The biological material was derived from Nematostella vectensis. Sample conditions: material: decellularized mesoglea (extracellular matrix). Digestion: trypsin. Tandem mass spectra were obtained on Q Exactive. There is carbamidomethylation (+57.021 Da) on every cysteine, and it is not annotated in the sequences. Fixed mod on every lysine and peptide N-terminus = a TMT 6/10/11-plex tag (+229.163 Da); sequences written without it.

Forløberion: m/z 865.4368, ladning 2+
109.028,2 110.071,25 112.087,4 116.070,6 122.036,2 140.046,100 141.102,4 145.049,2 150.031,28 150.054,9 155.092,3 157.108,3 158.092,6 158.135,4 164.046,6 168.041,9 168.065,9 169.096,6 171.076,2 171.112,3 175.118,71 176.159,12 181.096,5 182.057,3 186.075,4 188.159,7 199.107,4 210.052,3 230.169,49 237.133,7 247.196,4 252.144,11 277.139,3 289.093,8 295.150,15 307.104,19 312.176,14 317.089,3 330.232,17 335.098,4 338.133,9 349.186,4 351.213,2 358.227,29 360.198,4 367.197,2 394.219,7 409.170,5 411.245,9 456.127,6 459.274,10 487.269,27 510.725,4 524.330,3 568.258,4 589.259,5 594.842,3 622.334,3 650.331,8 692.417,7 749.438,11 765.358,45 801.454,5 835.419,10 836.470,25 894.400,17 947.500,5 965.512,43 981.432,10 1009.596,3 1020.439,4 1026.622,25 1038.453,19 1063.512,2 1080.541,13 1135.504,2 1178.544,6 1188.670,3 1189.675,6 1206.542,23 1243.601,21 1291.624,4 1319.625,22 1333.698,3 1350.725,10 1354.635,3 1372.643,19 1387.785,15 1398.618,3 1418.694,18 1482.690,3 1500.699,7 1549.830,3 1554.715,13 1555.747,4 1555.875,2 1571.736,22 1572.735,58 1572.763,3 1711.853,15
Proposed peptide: QEYDESGPAIVHR [0.99]
Modifications: only the fixed ones | Elemental formula: C72[13C]4H117N20[15N]O25 | Monoisotopic mass: 1728.8634 Da | Matched intensity: 55% | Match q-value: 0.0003 | Species: Nematostella vectensis | Neutral mass: 1728.859 Da
Identified fragments:
ion	m/z
immonium H	110.071
immonium R-17	112.087
int(PA-28)	141.102
y1-18	157.108
y1-17	158.092
int(PA)	169.096
y1	175.118
whole tag	230.169
int(VH)	237.133
y2-17	295.150
y2	312.176
a1	330.232
b1	358.227
y3-17	394.219
y3	411.245
a2	459.274
b2	487.269
y4	524.330
a3	622.334
b3	650.331
y6	692.417
y7	749.438
b4	765.358
y8	836.470
b5	894.400
y9-18	947.500
y9	965.512
b6	981.432
b7-18	1020.439
b7	1038.453
y10-17	1063.512
y10	1080.541
b8	1135.504
a9	1178.544
b9	1206.542
y11	1243.601
a10	1291.624
b10	1319.625
y12-18	1354.635
y12	1372.643
b11	1418.694
b12	1555.747